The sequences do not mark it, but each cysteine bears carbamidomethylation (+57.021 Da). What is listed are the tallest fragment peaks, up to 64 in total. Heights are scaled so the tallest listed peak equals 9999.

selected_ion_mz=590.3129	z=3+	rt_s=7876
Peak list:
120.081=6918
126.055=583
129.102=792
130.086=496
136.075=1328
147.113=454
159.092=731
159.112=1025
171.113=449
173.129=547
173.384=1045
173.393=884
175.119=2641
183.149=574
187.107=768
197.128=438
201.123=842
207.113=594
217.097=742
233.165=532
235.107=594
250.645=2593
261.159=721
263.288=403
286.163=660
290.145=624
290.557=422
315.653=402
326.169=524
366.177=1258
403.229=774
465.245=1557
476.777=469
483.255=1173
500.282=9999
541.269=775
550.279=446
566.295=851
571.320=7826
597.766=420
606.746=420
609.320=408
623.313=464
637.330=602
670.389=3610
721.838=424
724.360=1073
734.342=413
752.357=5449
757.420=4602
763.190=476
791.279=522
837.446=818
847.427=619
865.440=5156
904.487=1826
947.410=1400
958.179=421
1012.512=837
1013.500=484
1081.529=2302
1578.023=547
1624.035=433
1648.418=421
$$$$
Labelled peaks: 175.119 = y1; 290.145 = y2; 403.229 = y3; 500.282 = y4; 250.645 = y4++; 571.320 = y5; 286.163 = y5++; 670.389 = y6; 757.420 = y7; 904.487 = y8; 366.177 = b3; 465.245 = b4; 566.295 = b5; 623.313 = b6; 752.357 = b7; 865.440 = b8; 1012.512 = b9; 550.279 = b10++; 483.255 = y4-NH3; 734.342 = b7-H2O; 847.427 = b8-H2O; 1081.529 = b10-H2O; 541.269 = b10-H2O++; 201.123 = a2; 724.360 = a7; 837.446 = a8; 159.112 = int. SV-CO; 171.113 = int. VA; 187.107 = int. SV; 207.113 = int. FS-CO; 217.097 = int. FS-H2O; 233.165 = int. IF-CO; 235.107 = int. FS; 261.159 = int. IF; 326.169 = int. PLD; 120.081 = Imm-F
Best match: IDHVTGEIFSVAPLDR 99%
Modified residues: none | Monoisotopic mass: 1767.9155 Da | Error: +0.7 ppm | Intensity explained: 81% | Bonds covered: 13 of 15 | Measured neutral mass: 1767.917 Da

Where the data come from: Conditions of this sample: organism: human gut microbiota; material: fecal microbes (stool). The enzyme used for digestion was trypsin. MS/MS on Orbitrap Fusion, fragmentation by HCD.